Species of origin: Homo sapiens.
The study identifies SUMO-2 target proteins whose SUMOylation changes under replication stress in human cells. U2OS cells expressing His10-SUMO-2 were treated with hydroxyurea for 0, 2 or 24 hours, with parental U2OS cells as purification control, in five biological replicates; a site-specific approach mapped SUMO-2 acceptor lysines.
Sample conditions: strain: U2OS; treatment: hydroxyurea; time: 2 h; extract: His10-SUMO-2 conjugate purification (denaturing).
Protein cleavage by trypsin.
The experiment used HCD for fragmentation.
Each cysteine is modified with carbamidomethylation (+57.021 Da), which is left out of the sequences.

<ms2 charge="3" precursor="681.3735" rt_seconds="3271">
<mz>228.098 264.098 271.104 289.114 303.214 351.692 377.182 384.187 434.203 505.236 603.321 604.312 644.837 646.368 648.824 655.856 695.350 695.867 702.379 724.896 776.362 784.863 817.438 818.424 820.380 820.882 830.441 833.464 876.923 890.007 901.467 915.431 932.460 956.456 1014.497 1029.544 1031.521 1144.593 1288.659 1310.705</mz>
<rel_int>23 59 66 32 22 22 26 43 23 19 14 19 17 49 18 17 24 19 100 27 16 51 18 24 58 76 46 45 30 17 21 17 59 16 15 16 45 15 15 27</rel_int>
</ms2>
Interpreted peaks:
m/z 264.10: b2
m/z 351.69: y7 2+
m/z 377.18: b3
m/z 434.20: b4
m/z 505.24: b5
m/z 604.31: b6
m/z 655.86: y15 2+
m/z 702.38: y7
m/z 830.44: y9
m/z 833.46: y19 2+
m/z 890.01: y20 2+
m/z 901.47: y10
m/z 1029.54: y12
m/z 1310.71: y15
Likeliest peptide: [+43.0058]-GYLGAVKPLAGAAGAPGKGSEK (good)
Monoisotopic mass: 2041.0956 Da
Mass error: +1.5 ppm
Share of listed intensity explained: 36%
Bonds covered: 10 of 21
From protein: E3 SUMO-protein ligase CBX4 (CBX4, O00257)
Position in protein: 206-227
Organism: Homo sapiens
Precursor neutral mass: 2041.099 Da
Order not shown by the fragments: G1-Y2, P8-A10, G11-A12, G14-A15, P16-K22